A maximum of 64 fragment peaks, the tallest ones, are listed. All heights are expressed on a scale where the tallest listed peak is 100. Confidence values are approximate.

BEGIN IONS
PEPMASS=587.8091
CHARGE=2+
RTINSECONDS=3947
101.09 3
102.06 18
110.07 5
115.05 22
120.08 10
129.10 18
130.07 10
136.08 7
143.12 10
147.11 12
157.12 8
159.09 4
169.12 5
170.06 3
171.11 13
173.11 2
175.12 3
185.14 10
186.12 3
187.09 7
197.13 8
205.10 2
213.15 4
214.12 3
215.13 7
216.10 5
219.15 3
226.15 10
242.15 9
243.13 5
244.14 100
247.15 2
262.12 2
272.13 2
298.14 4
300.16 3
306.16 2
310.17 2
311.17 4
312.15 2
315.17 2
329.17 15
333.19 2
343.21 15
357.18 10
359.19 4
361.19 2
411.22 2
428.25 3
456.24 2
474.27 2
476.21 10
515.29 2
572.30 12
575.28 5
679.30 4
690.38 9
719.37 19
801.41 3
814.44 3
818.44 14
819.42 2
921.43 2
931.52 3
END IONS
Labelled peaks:
- 359.19: y3 +DPK
- 515.29: y5 +GV
- 572.30: y6 +G
- 719.37: y7 +F
- 818.44: y8 +V
- 931.52: y9 +L
- 357.18: b4
- 456.24: b5 +V
- 801.41: y8-NH3
- 216.10: a3
- 428.25: a5
- 102.06: Imm-E
- 120.08: Imm-F
Rank 1: GGELVFGGVDPK (prob. 60%); else GGEIVFGGVDPK (prob. 35%)
I/L variants: identical fragment masses.
Precursor neutral mass: 1173.604 Da

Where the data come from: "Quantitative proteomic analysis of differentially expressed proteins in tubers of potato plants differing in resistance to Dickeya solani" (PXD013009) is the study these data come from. Organism(s): Solanum tuberosum. Sample conditions: material: tuber tissue. Peptides were generated by digestion with trypsin. Spectra were acquired on Q Exactive.